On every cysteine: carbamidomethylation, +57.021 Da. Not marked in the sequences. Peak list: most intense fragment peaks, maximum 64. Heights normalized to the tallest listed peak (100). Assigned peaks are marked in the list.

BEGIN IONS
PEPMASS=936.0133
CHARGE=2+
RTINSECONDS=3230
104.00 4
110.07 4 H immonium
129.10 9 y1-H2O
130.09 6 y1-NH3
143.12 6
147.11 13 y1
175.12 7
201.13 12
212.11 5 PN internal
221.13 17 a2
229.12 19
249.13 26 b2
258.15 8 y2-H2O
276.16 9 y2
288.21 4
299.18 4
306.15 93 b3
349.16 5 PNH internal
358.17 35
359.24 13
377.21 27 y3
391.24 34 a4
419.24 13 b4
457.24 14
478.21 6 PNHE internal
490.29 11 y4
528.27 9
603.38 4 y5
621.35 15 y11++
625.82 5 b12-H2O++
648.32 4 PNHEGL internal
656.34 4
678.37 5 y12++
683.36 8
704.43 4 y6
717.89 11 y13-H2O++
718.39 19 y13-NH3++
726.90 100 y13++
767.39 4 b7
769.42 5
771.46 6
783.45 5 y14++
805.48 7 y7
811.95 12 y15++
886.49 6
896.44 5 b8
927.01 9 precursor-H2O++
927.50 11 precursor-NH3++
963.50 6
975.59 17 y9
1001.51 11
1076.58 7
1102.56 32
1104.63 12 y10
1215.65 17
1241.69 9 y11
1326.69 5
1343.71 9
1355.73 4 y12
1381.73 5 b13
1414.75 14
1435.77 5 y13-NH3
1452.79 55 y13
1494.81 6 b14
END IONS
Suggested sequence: TFGIPNHEGLTTLLTEK
Certainty: very strong
PTMs: none; Calculated mass: 1869.9836 Da; Mass error: +15.2 ppm; Intensity explained: 71%; Backbone bonds with an ion: 14 of 16; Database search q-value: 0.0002; Protein: Tyrosine-protein kinase CpsD (CKN69_01920, A0A2R7ZYZ3); Residues: 95-111; Organism: Carnobacterium divergens; Observed mass: 1870.012 Da
Another precursor seems to contribute: DLEVAQLTDDNANIALR, charge 2, m/z 935.99; its peaks: y1 175.12, b2 229.12, y2 288.21, b3 358.17, y3 359.24, b4 457.24, b5 528.27, b6 656.34, b7 769.42, y7 771.46, y8 886.49, y9 1001.51, y10 1102.56, y11 1215.65, y12 1343.71, y13 1414.75

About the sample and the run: Sample details: material: bacterial cells; medium: meat simulation medium; time: exponential growth phase. Digestion: trypsin. Spectra were acquired by HCD fragmentation; the instrument was Q Exactive HF-X.